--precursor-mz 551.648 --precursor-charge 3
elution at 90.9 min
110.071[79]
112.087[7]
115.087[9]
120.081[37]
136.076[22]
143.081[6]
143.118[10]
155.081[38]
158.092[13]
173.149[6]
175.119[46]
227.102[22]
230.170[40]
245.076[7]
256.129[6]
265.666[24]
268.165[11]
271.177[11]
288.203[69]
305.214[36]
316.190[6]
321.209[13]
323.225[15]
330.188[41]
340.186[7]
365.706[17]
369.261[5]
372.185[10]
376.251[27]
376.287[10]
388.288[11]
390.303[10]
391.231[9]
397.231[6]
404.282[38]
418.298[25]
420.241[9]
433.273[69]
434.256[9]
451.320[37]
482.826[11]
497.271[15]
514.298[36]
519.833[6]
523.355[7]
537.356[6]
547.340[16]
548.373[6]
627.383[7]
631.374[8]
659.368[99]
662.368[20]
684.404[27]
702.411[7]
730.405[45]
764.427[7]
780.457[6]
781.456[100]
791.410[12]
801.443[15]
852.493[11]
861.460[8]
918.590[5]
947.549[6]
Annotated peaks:
- 175.119: y1 +R
- 288.203: y2 +L
- 514.298: y4 +PE
- 627.383: y5 +L
- 684.404: y6 +G
- 781.456: y7 +P
- 391.231: y7++
- 852.493: y8 +A
- 376.251: b1 +[+304.2071]-A
- 433.273: b2 +G
- 659.368: b4 +PE
- 730.405: b5 +A
- 801.443: b6 +A
- 158.092: y1-NH3
- 271.177: y2-NH3
- 497.271: y4-NH3
- 764.427: y7-NH3
- 631.374: a4
- 702.411: a5
- 115.087: int(AA-CO)
- 143.081: int(AA)
- 155.081: int(GP)
- 227.102: int(PE)
- 268.165: int(PGL)
- 340.186: int(LPE)
- 112.087: R-NH3 immonium
- 305.214: intact tag
ID: [+304.2071]-AGPEAAAPGLPELR
Reliability: near certain, 99%
Mods: a TMTpro tag on the N-terminus
Bond coverage: 11 of 13
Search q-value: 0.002
Source protein: Homeobox protein Nkx-2.5 (NKX2-5, P52952)
Residues: 57-70
Observed mass: 1651.922 Da

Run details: The sample originates from Homo sapiens. The proteins had been digested by trypsin. Instrument: Orbitrap Exploris 480, HCD.